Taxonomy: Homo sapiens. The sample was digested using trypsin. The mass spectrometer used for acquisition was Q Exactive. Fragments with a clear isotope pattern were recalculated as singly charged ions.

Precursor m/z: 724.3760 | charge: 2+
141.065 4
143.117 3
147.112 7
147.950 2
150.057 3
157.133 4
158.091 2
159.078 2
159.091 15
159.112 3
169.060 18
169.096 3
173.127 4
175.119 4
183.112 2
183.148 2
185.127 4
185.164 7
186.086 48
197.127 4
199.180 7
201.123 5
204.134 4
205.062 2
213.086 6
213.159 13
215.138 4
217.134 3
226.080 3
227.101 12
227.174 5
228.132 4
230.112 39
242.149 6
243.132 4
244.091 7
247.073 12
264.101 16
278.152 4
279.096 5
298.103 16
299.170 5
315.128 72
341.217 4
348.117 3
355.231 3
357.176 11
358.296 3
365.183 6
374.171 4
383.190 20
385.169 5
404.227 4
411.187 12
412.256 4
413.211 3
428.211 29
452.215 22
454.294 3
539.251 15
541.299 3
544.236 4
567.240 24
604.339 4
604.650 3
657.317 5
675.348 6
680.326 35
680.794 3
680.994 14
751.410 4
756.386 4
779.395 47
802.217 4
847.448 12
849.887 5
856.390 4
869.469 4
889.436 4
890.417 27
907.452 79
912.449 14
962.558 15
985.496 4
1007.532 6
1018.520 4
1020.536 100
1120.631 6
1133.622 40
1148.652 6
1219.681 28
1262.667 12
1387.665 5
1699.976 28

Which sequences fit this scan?
ANELLQVIDSSMK (confidence 99%)

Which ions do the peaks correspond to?
147.112 -> y1+, 158.091 -> a2+, 169.060 -> b2-NH3+, 185.164 -> internal VI-CO, 186.086 -> b2+, 199.180 -> internal LL-CO, 213.159 -> internal VI, 215.138 -> internal EL-CO, 226.080 -> internal NE-H2O, 227.174 -> internal LL, 228.132 -> internal QV, 242.149 -> internal LQ, 243.132 -> internal EL, 244.091 -> internal NE, 278.152 -> y2+, 298.103 -> b3-NH3+, 315.128 -> b3+, 341.217 -> internal LQV, 355.231 -> internal LLQ, 357.176 -> internal NEL, 365.183 -> y3+, 411.187 -> b4-NH3+, 428.211 -> b4+, 452.215 -> y4+, 541.299 -> b5+, 567.240 -> y5+, 680.326 -> y6+, 779.395 -> y7+, 889.436 -> y8-H2O+, 890.417 -> y8-NH3+, 907.452 -> y8+, 1020.536 -> y9+, 1133.622 -> y10+, 1262.667 -> y11+

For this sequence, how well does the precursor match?
The calculated m/z equals 724.3767; accordingly, the error equals -1.0 ppm.